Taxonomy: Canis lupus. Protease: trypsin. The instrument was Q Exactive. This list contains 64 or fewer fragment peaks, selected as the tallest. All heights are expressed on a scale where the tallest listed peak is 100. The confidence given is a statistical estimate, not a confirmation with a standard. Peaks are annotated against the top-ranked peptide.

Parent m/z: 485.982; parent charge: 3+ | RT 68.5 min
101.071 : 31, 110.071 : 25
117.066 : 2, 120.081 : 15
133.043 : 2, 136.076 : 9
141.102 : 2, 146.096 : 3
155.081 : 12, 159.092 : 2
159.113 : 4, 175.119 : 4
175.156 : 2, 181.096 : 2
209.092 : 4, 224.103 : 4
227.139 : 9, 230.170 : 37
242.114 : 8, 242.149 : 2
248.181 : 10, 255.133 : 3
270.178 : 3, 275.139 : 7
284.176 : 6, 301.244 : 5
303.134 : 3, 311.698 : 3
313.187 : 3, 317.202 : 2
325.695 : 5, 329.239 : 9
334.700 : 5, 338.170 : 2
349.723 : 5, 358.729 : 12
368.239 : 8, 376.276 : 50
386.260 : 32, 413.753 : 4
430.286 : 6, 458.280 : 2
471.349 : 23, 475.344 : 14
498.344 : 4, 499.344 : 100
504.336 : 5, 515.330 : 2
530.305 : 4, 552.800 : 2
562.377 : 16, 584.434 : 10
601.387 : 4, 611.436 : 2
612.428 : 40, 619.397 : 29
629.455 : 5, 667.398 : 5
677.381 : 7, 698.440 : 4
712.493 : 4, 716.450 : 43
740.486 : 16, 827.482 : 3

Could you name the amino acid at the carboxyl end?
Lysine, written K.

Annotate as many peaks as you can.
  101.071 imm(Q)
  155.081 PG internal
  224.103 PGS-18 internal
  230.170 intact tag
  242.114 PGS internal
  242.149 IQ internal
  301.244 a(1)
  329.239 b(1)
  349.723 y(5)-18(2+)
  358.729 y(5)(2+)
  376.276 y(1)
  386.260 b(2)
  413.753 y(6)-18(2+)
  471.349 a(3)
  475.344 y(2)
  499.344 b(3)
  562.377 y(3)
  584.434 a(4)
  601.387 y(4)-18
  612.428 b(4)
  619.397 y(4)
  698.440 y(5)-18
  712.493 a(5)
  716.450 y(5)
  740.486 b(5)
  827.482 y(6)-17

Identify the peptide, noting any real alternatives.
[TMT6plex]-VGLIQPGSVK[TMT6plex] (very strong, 99%)